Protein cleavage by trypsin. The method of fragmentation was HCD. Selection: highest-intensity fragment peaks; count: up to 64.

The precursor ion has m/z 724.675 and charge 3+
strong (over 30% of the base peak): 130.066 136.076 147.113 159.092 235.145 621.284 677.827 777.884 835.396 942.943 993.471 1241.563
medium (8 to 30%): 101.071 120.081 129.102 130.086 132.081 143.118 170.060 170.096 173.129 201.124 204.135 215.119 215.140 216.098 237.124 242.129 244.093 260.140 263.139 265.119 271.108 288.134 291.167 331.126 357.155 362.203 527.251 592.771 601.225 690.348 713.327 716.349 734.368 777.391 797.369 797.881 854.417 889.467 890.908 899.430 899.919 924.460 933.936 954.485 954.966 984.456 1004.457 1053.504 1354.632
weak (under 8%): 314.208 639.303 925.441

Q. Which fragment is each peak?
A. 147.11: y1, 204.14: y2, 291.17: y3, 362.20: y4, 690.35: y7, 777.39: y8, 924.46: y9, 1053.50: y10, 527.25: y10++, 592.77: y11++, 1241.56: y12, 621.28: y12++, 1354.63: y13, 677.83: y13++, 734.37: y14++, 777.88: y15++, 835.40: y16++, 899.43: y17++, 942.94: y18++, 993.47: y19++, 288.13: b2, 129.10: y1-H2O, 130.09: y1-NH3, 890.91: y17-NH3++, 933.94: y18-H2O++, 984.46: y19-H2O++, 357.16: b3-H2O, 601.23: b5-NH3, 1004.46: b19-H2O++, 260.14: a2, 173.13: internal SL-CO, 201.12: internal SL, 216.10: internal SQ, 244.09: internal QD, 314.21: internal SLL, 331.13: internal SQD, 101.07: imm Q, 120.08: imm F, 159.09: imm W

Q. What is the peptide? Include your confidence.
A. WTSQDSLLGMEFSGRDASGK, 0.99

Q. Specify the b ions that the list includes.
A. b2.

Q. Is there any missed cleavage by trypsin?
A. The peptide has 1, after R15.

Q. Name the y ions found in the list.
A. y1, y2, y3, y4, y7, y8, y9, y10, y11, y12, y13, y14, y15, y16, y17, y18 and y19.